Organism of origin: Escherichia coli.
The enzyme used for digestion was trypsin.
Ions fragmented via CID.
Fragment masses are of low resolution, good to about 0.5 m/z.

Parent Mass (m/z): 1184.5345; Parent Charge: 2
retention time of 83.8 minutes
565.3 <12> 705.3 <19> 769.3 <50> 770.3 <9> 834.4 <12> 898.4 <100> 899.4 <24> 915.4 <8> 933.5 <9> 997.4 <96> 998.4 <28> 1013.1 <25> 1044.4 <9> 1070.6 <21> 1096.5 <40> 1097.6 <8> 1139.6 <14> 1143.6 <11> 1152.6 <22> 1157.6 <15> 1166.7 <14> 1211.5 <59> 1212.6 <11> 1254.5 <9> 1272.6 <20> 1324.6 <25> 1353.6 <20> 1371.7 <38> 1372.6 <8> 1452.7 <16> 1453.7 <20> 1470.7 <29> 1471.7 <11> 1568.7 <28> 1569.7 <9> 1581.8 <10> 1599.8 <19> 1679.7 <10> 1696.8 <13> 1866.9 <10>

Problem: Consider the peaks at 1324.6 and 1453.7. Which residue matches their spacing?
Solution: The gap is 129.1, which matches glutamate (E), residue mass 129.0.

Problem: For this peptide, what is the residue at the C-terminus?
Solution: R = arginine.

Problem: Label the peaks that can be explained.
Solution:
y4: 565.3
y6: 769.3
y7: 898.4
y8: 997.4
y9: 1096.5
y10: 1211.5
y11: 1324.6
y12: 1453.7
y13: 1568.7
y14: 1696.8
y16: 1866.9
y18^2: 1013.1
y19^2: 1070.6
b9: 915.4
b10: 1044.4
b11: 1157.6
b12: 1272.6
b13: 1371.7
b14: 1470.7
b15: 1599.8
y14-17: 1679.7
b11-18: 1139.6
b12-18: 1254.5
b13-18: 1353.6
b14-18: 1452.7
b15-18: 1581.8
y6 M+1: 770.3
y7 M+1: 899.4
y8 M+1: 998.4
y9 M+1: 1097.6
y10 M+1: 1212.6
b13 M+1: 1372.6
b14 M+1: 1471.7
y13 M+1: 1569.7

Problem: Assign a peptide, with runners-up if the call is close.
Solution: VEDGTGLQDELDVVEGM[Oxidation]QFDR (99%)

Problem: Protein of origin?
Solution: Chaperonin GroEL (groEL, P0A6F7), residues 177 to 197.

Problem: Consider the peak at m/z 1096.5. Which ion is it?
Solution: The signal at m/z 1096.5 is annotated y9: the last 9 residues (VVEGMQFDR), charge 1+.